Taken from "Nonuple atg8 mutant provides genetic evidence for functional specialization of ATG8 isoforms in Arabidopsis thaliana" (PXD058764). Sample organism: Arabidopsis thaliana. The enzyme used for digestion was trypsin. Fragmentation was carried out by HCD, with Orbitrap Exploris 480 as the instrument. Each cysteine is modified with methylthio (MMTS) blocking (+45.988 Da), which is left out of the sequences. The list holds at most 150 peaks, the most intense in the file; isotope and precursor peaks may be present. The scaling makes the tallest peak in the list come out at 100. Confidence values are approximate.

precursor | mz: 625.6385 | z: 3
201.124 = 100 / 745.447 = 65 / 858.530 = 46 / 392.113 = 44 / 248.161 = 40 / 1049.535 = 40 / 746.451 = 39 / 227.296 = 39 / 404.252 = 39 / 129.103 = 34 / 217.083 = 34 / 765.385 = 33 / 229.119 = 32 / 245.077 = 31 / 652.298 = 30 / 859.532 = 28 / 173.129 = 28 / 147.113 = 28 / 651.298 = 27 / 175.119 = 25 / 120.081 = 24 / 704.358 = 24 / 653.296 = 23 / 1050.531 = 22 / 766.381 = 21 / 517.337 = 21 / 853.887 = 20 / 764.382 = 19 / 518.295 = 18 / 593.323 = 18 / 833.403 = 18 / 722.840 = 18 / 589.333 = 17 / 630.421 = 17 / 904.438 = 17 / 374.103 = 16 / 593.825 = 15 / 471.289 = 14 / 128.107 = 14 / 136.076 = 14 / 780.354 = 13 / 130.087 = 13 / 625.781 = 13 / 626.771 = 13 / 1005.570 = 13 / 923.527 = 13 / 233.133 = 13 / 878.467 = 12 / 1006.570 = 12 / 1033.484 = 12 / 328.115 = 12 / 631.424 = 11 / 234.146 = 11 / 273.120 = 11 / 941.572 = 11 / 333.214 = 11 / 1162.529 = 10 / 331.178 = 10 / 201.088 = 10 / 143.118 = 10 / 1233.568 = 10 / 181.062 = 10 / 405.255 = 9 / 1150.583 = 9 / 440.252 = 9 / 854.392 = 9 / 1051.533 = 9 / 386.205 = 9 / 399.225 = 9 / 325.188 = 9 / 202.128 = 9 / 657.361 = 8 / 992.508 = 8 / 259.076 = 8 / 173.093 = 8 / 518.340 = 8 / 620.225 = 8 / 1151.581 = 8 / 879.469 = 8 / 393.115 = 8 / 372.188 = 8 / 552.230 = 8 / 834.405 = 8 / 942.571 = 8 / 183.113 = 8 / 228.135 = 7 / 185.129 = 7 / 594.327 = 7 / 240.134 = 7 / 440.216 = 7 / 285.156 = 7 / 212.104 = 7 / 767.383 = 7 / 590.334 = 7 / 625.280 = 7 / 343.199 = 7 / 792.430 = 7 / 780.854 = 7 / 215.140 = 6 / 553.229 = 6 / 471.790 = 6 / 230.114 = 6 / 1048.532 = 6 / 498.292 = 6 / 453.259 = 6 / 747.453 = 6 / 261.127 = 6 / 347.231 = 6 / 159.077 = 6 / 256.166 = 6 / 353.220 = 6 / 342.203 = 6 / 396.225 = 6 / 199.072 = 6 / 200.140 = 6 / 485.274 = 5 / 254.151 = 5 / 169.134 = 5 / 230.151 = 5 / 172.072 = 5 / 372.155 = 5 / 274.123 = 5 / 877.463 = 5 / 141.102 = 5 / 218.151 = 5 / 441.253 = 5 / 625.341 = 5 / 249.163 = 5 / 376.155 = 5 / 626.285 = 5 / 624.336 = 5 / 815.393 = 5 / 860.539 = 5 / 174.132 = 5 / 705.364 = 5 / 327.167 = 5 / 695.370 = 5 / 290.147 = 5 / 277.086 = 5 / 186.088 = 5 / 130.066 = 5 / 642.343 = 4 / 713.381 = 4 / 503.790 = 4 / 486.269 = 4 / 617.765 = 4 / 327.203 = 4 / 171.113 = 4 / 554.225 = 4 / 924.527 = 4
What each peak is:
mz,ion
147.113,y1 +K
234.146,y2 +S
333.214,y3 +V
518.295,y5 +GQ
589.333,y6 +A
704.358,y7 +D
833.403,y8 +E
904.438,y9 +A
1033.484,y10 +E
1162.529,y11 +E
1233.568,y12 +A
229.119,b2 +DI
642.343,b7
713.381,b8 +A
129.103,y1-H2O
130.087,y1-NH3
815.393,y8-H2O
440.216,b5-H2O
695.370,b8-H2O
201.124,a2
212.104,internal AGT-H2O
230.114,internal AGT
256.166,internal LAA
285.156,internal GQV
343.199,internal IAGT
372.155,internal DAGQ
372.188,internal GQVS
202.128,a2 isotope
590.334,y6 isotope
705.364,y7 isotope
834.405,y8 isotope
Putative peptide: DIAGTLAAEEAEDAGQVSK
Reliability: 0.99
Modifications: none
Elemental formula: C77H127N21O33
Precursor mass error: +1.7 ppm
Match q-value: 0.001
Order not fixed by the main ion series: D1-I2, A3-A7, G15-Q16